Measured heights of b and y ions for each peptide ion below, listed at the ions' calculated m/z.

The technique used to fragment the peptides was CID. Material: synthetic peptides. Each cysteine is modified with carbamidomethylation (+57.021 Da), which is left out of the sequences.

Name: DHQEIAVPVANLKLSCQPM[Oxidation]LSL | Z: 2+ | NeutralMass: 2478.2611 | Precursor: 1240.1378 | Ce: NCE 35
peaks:
{381.152, 341} "b3"
{479.253, 34} "y4"
{510.194, 1110} "b4"
{576.306, 1731} "y5"
{623.278, 2213} "b5"
{644.338, 56} "b12 2+"
{653.349, 67} "y11 2+"
{694.315, 4709} "b6"
{704.365, 189} "y6"
{708.386, 27} "b13 2+"
{710.370, 24} "y12 2+"
{793.384, 10000} "b7"
{795.423, 1549} "y14 2+"
{808.444, 64} "b15 2+"
{864.395, 158} "y7"
{888.459, 72} "b16 2+"
{890.437, 226} "b8"
{893.484, 53} "y16 2+"
{951.427, 352} "y8"
{952.488, 299} "b17 2+"
{985.544, 167} "y18 2+"
{989.505, 687} "b9"
{1060.542, 576} "b10"
{1064.511, 399} "y9"
{1074.532, 348} "b19 2+"
{1114.095, 446} "y20 2+"
{1131.074, 164} "b20 2+"
{1174.585, 1035} "b11"
{1174.590, 1035} "b21 2+"
{1192.606, 665} "y10"

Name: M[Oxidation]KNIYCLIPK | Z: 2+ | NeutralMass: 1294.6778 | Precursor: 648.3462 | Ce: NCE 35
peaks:
{244.166, 2712} "y2"
{276.138, 875} "b2"
{357.250, 381} "y3"
{390.181, 502} "b3"
{397.217, 81} "y6 2+"
{413.683, 87} "b6 2+"
{470.225, 411} "b7 2+"
{470.334, 411} "y4"
{503.265, 941} "b4"
{526.767, 358} "b8 2+"
{575.293, 399} "b9 2+"
{630.364, 10000} "y5"
{666.328, 259} "b5"
{793.428, 1766} "y6"
{826.359, 256} "b6"
{906.512, 1232} "y7"
{939.443, 845} "b7"
{1020.555, 2546} "y8"
{1052.527, 5337} "b8"
{1148.650, 385} "y9"
{1149.579, 206} "b9"

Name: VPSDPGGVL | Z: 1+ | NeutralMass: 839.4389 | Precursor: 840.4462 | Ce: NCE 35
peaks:
{284.160, 38} "b3"
{399.187, 1016} "b4"
{442.266, 8604} "y5"
{496.240, 115} "b5"
{553.262, 492} "b6"
{557.293, 908} "y6"
{610.283, 2306} "b7"
{644.325, 179} "y7"
{709.352, 10000} "b8"
{741.378, 2151} "y8"

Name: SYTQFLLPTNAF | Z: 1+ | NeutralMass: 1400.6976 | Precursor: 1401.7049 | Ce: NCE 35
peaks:
{452.214, 67} "y4"
{480.209, 157} "b4"
{549.267, 10000} "y5"
{627.277, 279} "b5"
{662.351, 3953} "y6"
{740.361, 1466} "b6"
{775.435, 882} "y7"
{853.445, 6982} "b7"
{922.503, 851} "y8"
{950.498, 415} "b8"
{1050.562, 466} "y9"
{1051.546, 616} "b9"
{1151.609, 548} "y10"
{1165.589, 1455} "b10"
{1236.626, 9360} "b11"

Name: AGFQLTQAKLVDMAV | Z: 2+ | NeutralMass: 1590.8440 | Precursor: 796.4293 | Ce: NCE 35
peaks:
{276.134, 97} "b3"
{320.164, 184} "y3"
{404.193, 153} "b4"
{435.191, 495} "y4"
{473.261, 72} "b9 2+"
{517.277, 553} "b5"
{529.803, 457} "b10 2+"
{534.259, 192} "y5"
{538.294, 60} "y10 2+"
{579.338, 266} "b11 2+"
{618.325, 428} "b6"
{636.851, 3047} "b12 2+"
{647.343, 299} "y6"
{702.371, 2844} "b13 2+"
{732.400, 130} "y13 2+"
{737.890, 10000} "b14 2+"
{746.383, 826} "b7"
{760.911, 154} "y14 2+"
{775.438, 757} "y7"
{817.420, 789} "b8"
{846.475, 666} "y8"
{945.515, 532} "b9"
{974.534, 413} "y9"
{1058.599, 737} "b10"
{1075.582, 842} "y10"
{1157.668, 3052} "b11"
{1188.666, 288} "y11"
{1272.695, 787} "b12"
{1316.724, 35} "y12"
{1403.735, 324} "b13"
{1474.772, 17} "b14"

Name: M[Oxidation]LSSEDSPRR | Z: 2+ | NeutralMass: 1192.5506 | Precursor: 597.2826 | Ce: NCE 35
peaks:
{175.119, 471} "y1"
{261.127, 1000} "b2"
{315.670, 141} "y5 2+"
{331.220, 154} "y2"
{348.159, 258} "b3"
{380.191, 26} "y6 2+"
{423.707, 175} "y7 2+"
{428.273, 496} "y3"
{435.191, 135} "b4"
{467.223, 651} "y8 2+"
{515.305, 10000} "y4"
{523.765, 457} "y9 2+"
{564.233, 2128} "b5"
{630.332, 820} "y5"
{679.260, 5215} "b6"
{759.374, 233} "y6"
{846.406, 279} "y7"
{863.345, 83} "b8"
{1019.446, 773} "b9"
{1046.522, 107} "y9"

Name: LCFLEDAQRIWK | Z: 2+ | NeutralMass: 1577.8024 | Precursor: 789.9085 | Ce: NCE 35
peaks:
{274.122, 1788} "b2"
{333.192, 3250} "y2"
{401.240, 267} "y6 2+"
{421.190, 3647} "b3"
{446.276, 1003} "y3"
{458.754, 203} "y7 2+"
{523.275, 314} "y8 2+"
{534.274, 714} "b4"
{567.274, 3906} "b9 2+"
{579.817, 566} "y9 2+"
{602.377, 3071} "y4"
{653.351, 5796} "y10 2+"
{663.317, 814} "b5"
{716.856, 1522} "b11 2+"
{730.436, 2396} "y5"
{733.366, 5034} "y11 2+"
{778.344, 1410} "b6"
{801.473, 6738} "y6"
{849.381, 388} "b7"
{916.500, 6631} "y7"
{977.440, 457} "b8"
{1045.542, 5718} "y8"
{1133.541, 3445} "b9"
{1158.627, 3174} "y9"
{1246.625, 10000} "b10"
{1305.695, 3813} "y10"
{1432.704, 3557} "b11"
{1465.726, 35} "y11"

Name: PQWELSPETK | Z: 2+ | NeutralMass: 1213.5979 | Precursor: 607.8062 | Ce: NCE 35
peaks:
{226.119, 2820} "b2"
{248.160, 1107} "y2"
{281.148, 4} "y5 2+"
{377.203, 97} "y3"
{402.211, 2} "y7 2+"
{412.198, 1005} "b3"
{474.256, 2131} "y4"
{495.251, 157} "y8 2+"
{541.241, 1289} "b4"
{559.280, 321} "y9 2+"
{561.288, 2578} "y5"
{654.325, 1030} "b5"
{674.372, 1876} "y6"
{741.357, 1099} "b6"
{803.415, 2179} "y7"
{838.409, 40} "b7"
{967.452, 1292} "b8"
{989.494, 10000} "y8"
{1068.500, 247} "b9"
{1117.552, 358} "y9"

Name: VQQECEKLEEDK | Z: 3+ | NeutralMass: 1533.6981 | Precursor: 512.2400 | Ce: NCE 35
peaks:
{147.113, 25} "y1"
{196.095, 1} "y3 2+"
{228.134, 980} "b2"
{260.616, 4} "y4 2+"
{262.140, 589} "y2"
{317.158, 31} "y5 2+"
{356.193, 141} "b3"
{381.206, 76} "y6 2+"
{391.182, 90} "y3"
{445.727, 40} "y7 2+"
{451.705, 12} "b7 2+"
{485.235, 82} "b4"
{520.225, 97} "y4"
{525.742, 298} "y8 2+"
{572.769, 149} "b9 2+"
{590.264, 1003} "y9 2+"
{633.309, 146} "y5"
{637.290, 511} "b10 2+"
{645.266, 1161} "b5"
{654.293, 10000} "y10 2+"
{694.804, 124} "b11 2+"
{718.322, 1658} "y11 2+"
{761.404, 60} "y6"
{774.309, 89} "b6"
{890.447, 23} "y7"
{902.404, 23} "b7"
{1015.488, 31} "b8"
{1050.477, 37} "y8"
{1144.530, 49} "b9"
{1179.520, 13} "y9"
{1273.573, 5} "b10"

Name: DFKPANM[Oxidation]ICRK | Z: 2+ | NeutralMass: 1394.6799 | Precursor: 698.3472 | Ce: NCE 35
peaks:
{263.103, 84} "b2"
{280.147, 14} "b5 2+"
{303.214, 116} "y2"
{362.186, 12} "y5 2+"
{391.198, 252} "b3"
{419.207, 48} "y6 2+"
{454.726, 61} "y7 2+"
{463.245, 210} "y3"
{467.229, 50} "b8 2+"
{488.250, 135} "b4"
{503.252, 3057} "y8 2+"
{547.244, 38} "b9 2+"
{559.287, 265} "b5"
{567.300, 2737} "y9 2+"
{576.329, 2593} "y4"
{625.294, 551} "b10 2+"
{640.834, 10000} "y10 2+"
{673.330, 215} "b6"
{723.364, 199} "y5"
{820.366, 97} "b7"
{837.407, 432} "y6"
{908.444, 347} "y7"
{933.450, 62} "b8"
{1005.497, 9321} "y8"
{1093.480, 92} "b9"
{1133.592, 314} "y9"
{1249.582, 295} "b10"

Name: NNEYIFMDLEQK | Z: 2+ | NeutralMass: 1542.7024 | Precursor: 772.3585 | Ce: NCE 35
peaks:
{229.093, 434} "b2"
{275.171, 221} "y2"
{358.136, 1613} "b3"
{382.186, 6} "y6 2+"
{404.214, 836} "y3"
{512.263, 71} "y8 2+"
{517.298, 945} "y4"
{521.199, 2321} "b4"
{593.794, 32} "y9 2+"
{632.325, 2625} "y5"
{634.283, 2827} "b5"
{658.316, 160} "y10 2+"
{715.337, 418} "y11 2+"
{763.365, 4260} "y6"
{781.352, 263} "b6"
{910.434, 10000} "y7"
{912.392, 1022} "b7"
{1023.518, 5122} "y8"
{1027.419, 720} "b8"
{1140.503, 891} "b9"
{1186.581, 4485} "y9"
{1269.546, 630} "b10"
{1315.624, 1366} "y10"
{1397.604, 549} "b11"
{1429.667, 3} "y11"